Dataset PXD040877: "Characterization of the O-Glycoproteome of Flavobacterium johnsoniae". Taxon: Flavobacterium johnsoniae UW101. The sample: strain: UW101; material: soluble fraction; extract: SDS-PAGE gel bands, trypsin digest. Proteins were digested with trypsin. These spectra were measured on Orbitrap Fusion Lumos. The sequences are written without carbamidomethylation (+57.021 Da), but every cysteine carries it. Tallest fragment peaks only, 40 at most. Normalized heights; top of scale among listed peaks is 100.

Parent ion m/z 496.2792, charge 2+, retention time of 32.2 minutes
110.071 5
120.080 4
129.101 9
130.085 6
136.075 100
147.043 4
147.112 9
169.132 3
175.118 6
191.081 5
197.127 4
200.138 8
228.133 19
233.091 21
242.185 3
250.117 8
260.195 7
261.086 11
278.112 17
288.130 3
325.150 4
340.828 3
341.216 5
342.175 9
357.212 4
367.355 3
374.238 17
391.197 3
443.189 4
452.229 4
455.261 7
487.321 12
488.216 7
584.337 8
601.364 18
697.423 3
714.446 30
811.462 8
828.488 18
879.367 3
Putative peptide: YNLNLNLK
Probability: 0.99
Other contenders: -
Molecular formula: C45H74N12O13; Calculated monoisotopic mass: 990.5498 Da; Mass error: -6.0 ppm; Intensity explained: 82%; Backbone bonds with an ion: 7 of 7; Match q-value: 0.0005; Organism: Flavobacterium johnsoniae
Peak labels: 136.075 -> Y immonium; 714.446 -> y6; 228.133 -> internal NL; 601.364 -> y5; 828.488 -> y7; 278.112 -> b2; 374.238 -> y3; 487.321 -> y4; 261.086 -> b2-NH3; 147.112 -> y1; 129.101 -> y1-H2O; 342.175 -> internal NLN; 250.117 -> a2; 811.462 -> y7-NH3; 200.138 -> internal NL-CO; 584.337 -> y5-NH3; 260.195 -> y2; 455.261 -> internal NLNL; 488.216 -> b4-NH3; 130.085 -> y1-NH3; 341.216 -> internal LNL; 357.212 -> y3-NH3; 697.423 -> y6-NH3; 391.197 -> b3; 242.185 -> y2-H2O